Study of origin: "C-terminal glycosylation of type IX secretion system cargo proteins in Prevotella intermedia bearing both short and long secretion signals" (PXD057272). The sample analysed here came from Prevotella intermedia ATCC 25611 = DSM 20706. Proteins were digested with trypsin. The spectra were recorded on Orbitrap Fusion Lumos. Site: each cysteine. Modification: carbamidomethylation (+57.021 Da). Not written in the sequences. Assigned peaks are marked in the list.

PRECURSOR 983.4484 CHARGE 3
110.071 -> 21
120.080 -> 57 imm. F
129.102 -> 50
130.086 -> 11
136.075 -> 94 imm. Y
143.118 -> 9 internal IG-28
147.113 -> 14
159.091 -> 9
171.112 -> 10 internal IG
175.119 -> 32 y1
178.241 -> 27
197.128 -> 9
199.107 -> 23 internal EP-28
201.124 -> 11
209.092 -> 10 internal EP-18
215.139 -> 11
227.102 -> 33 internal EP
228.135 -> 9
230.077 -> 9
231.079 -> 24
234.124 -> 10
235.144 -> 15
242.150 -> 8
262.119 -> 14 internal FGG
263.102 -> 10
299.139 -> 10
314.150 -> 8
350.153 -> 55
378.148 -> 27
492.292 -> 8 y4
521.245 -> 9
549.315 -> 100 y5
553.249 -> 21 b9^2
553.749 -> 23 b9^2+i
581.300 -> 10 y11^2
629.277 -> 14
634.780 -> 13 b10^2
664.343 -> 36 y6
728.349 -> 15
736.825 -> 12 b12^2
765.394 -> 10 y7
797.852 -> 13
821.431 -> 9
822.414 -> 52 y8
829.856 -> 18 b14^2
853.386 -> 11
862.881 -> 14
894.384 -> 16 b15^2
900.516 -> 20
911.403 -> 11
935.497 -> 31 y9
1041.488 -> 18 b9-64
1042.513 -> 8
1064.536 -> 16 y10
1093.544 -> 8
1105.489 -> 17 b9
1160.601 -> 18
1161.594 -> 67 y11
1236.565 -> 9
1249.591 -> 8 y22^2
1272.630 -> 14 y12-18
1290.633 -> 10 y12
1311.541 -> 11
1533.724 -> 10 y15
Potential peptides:
1) M[Oxidation]GFVGYRYDYFGGEEPEIGTN[Deamidated]GFGLR: 99%
Molecular formula: C134H186N32O42S; Calculated mass: 2947.3123 Da; Backbone bonds with an ion: 15 of 25; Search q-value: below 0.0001; Observed mass: 2947.323 Da; Order not shown by the fragments: M1-V4, G5-D9, G13-E14, F23-L25